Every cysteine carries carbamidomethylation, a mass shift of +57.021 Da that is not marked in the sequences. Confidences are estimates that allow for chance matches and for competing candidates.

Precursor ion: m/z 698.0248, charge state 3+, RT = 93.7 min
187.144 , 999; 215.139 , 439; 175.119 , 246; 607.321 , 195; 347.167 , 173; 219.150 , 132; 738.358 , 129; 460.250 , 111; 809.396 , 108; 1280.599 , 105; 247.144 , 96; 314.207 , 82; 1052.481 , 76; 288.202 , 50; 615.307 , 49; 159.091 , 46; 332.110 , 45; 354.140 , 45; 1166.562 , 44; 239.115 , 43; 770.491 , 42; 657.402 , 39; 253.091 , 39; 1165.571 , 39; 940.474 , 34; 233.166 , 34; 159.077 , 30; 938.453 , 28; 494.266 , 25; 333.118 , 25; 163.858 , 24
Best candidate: TIVFITHDLNEAMFLGDR [0.99]
Monoisotopic mass: 2091.0459 Da; Error: +3.2 ppm; Matched intensity: 87%; Bonds covered: 12 of 17
Interpreted peaks: {"y1 +R": 175.119, "y3 +GD": 347.167, "y4 +L": 460.250, "y5 +F": 607.321, "y6 +M": 738.358, "y7 +A": 809.396, "y8 +E": 938.453, "y9 +N": 1052.481, "y10 +L": 1165.571, "y11 +D": 1280.599, "b2 +TI": 215.139, "b3 +V": 314.207, "b6-H2O": 657.402, "a2": 187.144, "VF-CO internal": 219.150, "TH internal": 239.115, "VF internal": 247.144, "HD internal": 253.091, "THD internal": 354.140}

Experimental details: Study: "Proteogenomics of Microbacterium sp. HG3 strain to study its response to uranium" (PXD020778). Derived from Microbacterium sp. Sample conditions: strain: HG3. The proteins were cleaved with trypsin. Mass spectrometer used: Q Exactive HF.